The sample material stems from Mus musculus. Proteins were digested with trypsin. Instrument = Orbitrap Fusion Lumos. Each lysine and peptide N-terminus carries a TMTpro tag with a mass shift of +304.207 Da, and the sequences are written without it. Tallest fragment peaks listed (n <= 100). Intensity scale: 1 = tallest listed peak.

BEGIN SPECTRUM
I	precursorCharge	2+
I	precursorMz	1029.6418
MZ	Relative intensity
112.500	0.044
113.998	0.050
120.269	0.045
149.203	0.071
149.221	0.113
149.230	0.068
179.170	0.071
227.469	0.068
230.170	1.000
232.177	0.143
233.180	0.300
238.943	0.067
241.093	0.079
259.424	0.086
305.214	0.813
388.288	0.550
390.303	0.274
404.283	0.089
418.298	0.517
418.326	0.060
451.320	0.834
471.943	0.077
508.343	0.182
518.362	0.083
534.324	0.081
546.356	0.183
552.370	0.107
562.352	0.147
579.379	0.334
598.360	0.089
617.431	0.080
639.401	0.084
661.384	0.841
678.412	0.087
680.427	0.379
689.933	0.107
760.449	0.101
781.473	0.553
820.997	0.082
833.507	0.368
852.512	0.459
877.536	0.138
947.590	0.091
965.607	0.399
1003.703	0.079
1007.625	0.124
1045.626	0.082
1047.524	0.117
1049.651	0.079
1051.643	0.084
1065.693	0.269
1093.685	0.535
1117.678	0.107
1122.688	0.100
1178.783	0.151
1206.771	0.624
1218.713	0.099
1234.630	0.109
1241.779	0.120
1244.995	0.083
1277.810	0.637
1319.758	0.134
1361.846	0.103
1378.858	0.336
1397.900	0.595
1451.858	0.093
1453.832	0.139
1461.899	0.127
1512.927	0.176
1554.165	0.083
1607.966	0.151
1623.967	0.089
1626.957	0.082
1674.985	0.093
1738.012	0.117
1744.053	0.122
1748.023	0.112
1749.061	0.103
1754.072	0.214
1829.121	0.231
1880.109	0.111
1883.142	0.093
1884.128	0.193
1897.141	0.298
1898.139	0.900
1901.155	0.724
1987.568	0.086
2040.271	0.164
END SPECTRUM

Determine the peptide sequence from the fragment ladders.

Precursor m/z 1029.6418, charge 2+, neutral mass 2057.269 Da.

Series: y; read from: C-terminus; start: water plus a proton (19.018):
y1 451.320: +432.302 = K(+304.21)
y2 579.379: +128.059 = Q
y3 680.427: +101.048 = T
y4 781.473: +101.046 = T
y5 852.512: +71.039 = A
y7 1397.900: +545.388 = possibly K(+304.21) + L/I (order not shown)
y8 1512.927: +115.027 = D
How far from the last y ion to MH+? 545.35 = possibly L/I + Q, after taking off the terminal +304.21 (order not shown)

b ladder (N-terminus first), start = proton (1.007):
b1 418.298: +417.291 = L/I with the terminal +304.21
b2 546.356: +128.058 = Q
b3 661.384: +115.028 = D
b4 1093.685: +432.301 = K(+304.21)
b5 1206.771: +113.086 = L/I
b6 1277.810: +71.039 = A
b7 1378.858: +101.048 = T
b9 1607.966: +229.108 = possibly Q + T (order not shown)
Last b ion to whole peptide (MH+, less water): 432.30 = K(+304.21)

The peptide comes out as LQDKLATTQK, calculated mass 2057.267 Da. Note that the steps do not separate L from I.

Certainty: almost certain, 99%
Annotation: b3 (661.384); y1 (451.320); cleaved tag (305.214); b6 (1277.810); b5 (1206.771); y7 (1397.900); y4 (781.473); b4 (1093.685); b1 (418.298); y5 (852.512); y3 (680.427); b7 (1378.858); y2 (579.379); a1 (390.303); a4 (1065.693); b2 (546.356); y8 (1512.927); a5 (1178.783); b9 (1607.966); y2-NH3 (562.352); b8-H2O (1461.899); b7^2+ (689.933); y6-H2O (947.590); y9-NH3 (1623.967); a2 (518.362); y9^2+ (820.997); internal-KLA (617.431)